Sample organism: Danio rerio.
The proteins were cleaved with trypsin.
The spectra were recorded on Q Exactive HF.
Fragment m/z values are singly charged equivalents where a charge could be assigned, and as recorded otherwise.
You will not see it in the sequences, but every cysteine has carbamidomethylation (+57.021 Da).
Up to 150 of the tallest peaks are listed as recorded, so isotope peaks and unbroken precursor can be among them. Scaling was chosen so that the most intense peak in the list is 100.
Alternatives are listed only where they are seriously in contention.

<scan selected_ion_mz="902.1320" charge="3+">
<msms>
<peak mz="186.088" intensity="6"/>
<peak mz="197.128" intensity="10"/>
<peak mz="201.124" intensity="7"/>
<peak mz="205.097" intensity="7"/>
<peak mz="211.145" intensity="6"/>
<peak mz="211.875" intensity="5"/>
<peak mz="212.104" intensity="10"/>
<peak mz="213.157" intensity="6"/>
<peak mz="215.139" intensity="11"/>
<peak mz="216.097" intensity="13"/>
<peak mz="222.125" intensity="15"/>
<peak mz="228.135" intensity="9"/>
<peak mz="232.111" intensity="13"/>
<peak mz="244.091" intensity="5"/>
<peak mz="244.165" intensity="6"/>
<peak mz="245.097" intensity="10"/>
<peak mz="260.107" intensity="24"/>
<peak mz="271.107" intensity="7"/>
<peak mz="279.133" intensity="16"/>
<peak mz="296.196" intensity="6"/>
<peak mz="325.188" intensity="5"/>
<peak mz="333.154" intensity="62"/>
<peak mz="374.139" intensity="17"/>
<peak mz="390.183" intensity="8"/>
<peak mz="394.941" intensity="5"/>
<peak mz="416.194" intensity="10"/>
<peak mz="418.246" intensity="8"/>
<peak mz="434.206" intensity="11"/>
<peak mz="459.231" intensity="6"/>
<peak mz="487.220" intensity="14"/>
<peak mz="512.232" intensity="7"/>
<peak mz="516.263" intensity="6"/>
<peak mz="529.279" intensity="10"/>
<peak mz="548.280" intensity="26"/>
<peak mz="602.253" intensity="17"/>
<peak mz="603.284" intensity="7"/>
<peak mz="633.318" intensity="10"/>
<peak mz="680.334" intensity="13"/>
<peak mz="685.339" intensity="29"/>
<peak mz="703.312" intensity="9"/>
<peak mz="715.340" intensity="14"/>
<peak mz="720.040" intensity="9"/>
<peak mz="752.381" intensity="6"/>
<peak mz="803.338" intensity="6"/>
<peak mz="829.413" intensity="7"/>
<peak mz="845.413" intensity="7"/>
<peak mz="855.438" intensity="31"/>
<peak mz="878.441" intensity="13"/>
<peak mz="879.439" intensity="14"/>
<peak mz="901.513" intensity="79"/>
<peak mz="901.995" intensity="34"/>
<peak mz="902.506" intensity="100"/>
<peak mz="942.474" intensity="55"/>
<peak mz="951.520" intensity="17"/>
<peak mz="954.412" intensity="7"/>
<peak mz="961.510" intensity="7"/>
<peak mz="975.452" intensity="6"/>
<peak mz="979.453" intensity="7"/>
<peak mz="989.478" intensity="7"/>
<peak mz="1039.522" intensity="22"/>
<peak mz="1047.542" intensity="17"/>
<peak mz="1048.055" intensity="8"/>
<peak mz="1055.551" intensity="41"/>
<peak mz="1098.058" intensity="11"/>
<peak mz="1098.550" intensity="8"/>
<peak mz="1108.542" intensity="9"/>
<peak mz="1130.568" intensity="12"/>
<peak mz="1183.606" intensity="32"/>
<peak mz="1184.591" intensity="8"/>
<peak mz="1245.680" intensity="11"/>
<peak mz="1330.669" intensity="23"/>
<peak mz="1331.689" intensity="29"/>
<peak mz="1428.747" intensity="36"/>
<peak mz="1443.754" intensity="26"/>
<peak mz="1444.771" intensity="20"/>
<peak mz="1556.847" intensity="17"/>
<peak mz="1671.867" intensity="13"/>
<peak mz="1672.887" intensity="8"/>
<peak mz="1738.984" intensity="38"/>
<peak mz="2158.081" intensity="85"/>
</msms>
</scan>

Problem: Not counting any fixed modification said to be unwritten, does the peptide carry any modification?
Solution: Yes, oxidation on M7.

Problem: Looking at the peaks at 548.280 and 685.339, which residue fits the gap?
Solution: Measured gap 137.059 versus residue mass 137.059: a match to histidine (H).

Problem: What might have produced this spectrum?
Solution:
1. FGQITPM[+15.9949]EIDILFQLSGLHSQTGR	98%

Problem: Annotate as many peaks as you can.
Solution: 186.09 -> int GQ | 197.13 -> int IT-H2O | 201.12 -> int LS | 205.10 -> b2 | 215.14 -> int IT | 216.10 -> int SQ | 222.13 -> y4-H2O++ | 333.15 -> b3 | 374.14 -> int PM[+15.9949]E | 487.22 -> int PM[+15.9949]EI | 529.28 -> b5-H2O | 548.28 -> y5 | 685.34 -> y6 | 855.44 -> y8 | 942.47 -> y9 | 1055.55 -> y10 | 1183.61 -> y11 | 1330.67 -> y12 | 1443.75 -> y13 | 1556.85 -> y14 | 1671.87 -> y15 | 2158.08 -> y19

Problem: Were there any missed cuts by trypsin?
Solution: No missed sites.

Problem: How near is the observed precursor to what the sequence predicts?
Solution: The deviation from the calculated m/z of 902.1303 is +1.9 ppm.